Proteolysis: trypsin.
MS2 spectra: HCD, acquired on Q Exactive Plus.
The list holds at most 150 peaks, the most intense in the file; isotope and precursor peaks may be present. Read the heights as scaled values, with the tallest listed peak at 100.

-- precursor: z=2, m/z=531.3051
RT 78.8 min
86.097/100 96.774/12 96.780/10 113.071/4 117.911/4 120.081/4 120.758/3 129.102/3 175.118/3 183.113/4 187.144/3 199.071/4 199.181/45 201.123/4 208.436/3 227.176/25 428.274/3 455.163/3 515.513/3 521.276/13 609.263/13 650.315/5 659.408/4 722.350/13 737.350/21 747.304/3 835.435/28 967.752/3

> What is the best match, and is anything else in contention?
LILITDSMR (secure)

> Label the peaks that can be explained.
immonium L/I 86.097, y1 175.118, a2 199.181, b2 227.176, y5 609.263, y6 722.350, y7 835.435

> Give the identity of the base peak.
The ion observed at m/z 86.097 is immonium L/I. It represents the immonium ion of leucine or isoleucine.

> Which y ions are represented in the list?
y1, y5, y6 and y7.